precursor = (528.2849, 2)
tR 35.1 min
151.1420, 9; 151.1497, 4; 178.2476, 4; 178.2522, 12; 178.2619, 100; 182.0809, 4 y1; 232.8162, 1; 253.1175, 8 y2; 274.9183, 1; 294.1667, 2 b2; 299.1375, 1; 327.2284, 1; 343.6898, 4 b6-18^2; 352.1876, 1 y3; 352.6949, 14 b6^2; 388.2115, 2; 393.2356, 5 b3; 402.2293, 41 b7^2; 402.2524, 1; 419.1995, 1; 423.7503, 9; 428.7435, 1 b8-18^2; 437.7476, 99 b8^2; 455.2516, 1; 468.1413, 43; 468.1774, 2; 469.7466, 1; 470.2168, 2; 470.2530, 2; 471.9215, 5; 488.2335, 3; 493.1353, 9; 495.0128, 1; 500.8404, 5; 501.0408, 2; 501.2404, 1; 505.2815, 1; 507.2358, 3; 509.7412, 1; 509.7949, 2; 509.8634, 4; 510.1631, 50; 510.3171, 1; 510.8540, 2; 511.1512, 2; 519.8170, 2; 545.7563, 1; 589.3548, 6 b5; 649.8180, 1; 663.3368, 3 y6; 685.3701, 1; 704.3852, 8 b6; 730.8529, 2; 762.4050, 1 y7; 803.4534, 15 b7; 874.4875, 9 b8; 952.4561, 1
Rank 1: HRVPVDVAY
Confidence: 0.99
Alternatives: -
Chemical formula: C48H74N14O13
Calculated monoisotopic mass: 1054.5560 Da
Mass error: -0.7 ppm
Intensity explained: 42%
Bond coverage: 6 of 8
Order not fixed by the main ion series: H1-R2, P4-V5

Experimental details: This sample is of Homo sapiens origin. Sample conditions: material: brain tumor tissue; clinical group: medulloblastoma; extract: HLA class I immunoprecipitation (W6/32). The analysis was done without digesting the sample with a protease. Acquired on Orbitrap Fusion Lumos with CID.